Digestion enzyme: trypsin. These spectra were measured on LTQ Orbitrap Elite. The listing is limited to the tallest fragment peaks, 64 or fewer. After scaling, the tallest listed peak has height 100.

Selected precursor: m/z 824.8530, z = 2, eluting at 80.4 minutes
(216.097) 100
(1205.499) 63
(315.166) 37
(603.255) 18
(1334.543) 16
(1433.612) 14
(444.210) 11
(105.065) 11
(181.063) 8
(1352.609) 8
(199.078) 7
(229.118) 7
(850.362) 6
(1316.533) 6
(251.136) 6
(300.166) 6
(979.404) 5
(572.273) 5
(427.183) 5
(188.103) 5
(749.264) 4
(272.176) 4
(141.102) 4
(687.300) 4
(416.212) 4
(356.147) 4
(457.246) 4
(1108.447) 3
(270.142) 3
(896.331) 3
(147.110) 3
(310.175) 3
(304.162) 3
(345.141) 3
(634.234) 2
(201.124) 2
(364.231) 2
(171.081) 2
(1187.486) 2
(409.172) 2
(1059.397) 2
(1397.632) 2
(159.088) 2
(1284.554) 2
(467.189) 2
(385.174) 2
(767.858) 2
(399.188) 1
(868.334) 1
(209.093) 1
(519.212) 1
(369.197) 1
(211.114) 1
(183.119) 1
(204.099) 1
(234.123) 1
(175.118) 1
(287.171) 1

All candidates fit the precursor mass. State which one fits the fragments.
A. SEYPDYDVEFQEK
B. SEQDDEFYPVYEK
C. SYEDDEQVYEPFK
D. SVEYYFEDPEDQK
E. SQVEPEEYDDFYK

Option E. Per candidate, the matched b and y ions number 1 for A, 2 for B, 1 for C, 1 for D and 14 for E.

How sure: 0.99
Explained peaks: b2 at 216.097, y9 at 1205.499, b3 at 315.166, y9^2 at 603.255, y10 at 1334.543, y11 at 1433.612, b4 at 444.210, VE internal at 229.118, y6 at 850.362, y10-18 at 1316.533, y7 at 979.404, y4 at 572.273, b4-17 at 427.183, a2 at 188.103, PEEYDD internal at 749.264, y5 at 687.300, a4 at 416.212, EPE internal at 356.147, y3 at 457.246, y8 at 1108.447, y2 at 310.175, PEEYD internal at 634.234, VE-28 internal at 201.124, y9-18 at 1187.486, PEEY internal at 519.212, a3 at 287.171